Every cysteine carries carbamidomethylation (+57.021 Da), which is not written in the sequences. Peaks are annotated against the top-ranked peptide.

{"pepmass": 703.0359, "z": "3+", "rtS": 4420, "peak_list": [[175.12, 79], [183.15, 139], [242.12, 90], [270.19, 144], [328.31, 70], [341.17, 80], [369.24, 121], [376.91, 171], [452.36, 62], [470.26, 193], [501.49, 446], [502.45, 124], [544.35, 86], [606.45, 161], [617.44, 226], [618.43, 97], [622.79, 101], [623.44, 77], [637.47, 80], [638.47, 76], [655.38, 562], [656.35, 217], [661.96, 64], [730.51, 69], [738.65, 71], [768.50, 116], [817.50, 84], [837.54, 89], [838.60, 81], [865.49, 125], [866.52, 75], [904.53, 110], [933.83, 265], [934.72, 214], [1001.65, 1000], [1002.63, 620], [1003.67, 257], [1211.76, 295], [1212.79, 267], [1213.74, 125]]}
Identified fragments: 175.12 y1 | 242.12 b3 | 452.36 y4-H2O | 470.26 y4 | 501.49 y9++ | 606.45 y11++ | 617.44 y5 | 618.43 y5 isotope | 622.79 y18+++ | 730.51 y6 | 768.50 b9 | 817.50 y7 | 904.53 y8 | 933.83 y18++ | 1001.65 y9 | 1002.63 y9 isotope | 1211.76 y11 | 1212.79 y11 isotope
Proposed peptide: GALPGDVTGQPLPSSIFASHR 0.99
Calculated mass: 2106.0858 Da | Precursor error: +0.0 ppm | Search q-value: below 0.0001 | Protein: Kinesin motor domain-containing protein (TGME49_267370, S8EYX5) | Taxon: Toxoplasma gondii | Neutral mass: 2106.086 Da | Stretches of unproven order: G1-L3, P4-G9, P11-L12, A18-H20

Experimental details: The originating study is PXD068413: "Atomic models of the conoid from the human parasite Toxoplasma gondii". Organism of origin: Toxoplasma gondii. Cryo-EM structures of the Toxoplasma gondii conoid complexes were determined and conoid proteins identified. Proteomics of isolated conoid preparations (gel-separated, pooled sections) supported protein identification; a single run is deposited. Digestion of the proteins employed trypsin. The measurements were made on Orbitrap Eclipse. The fragment scans are low resolution (about ±0.5 m/z).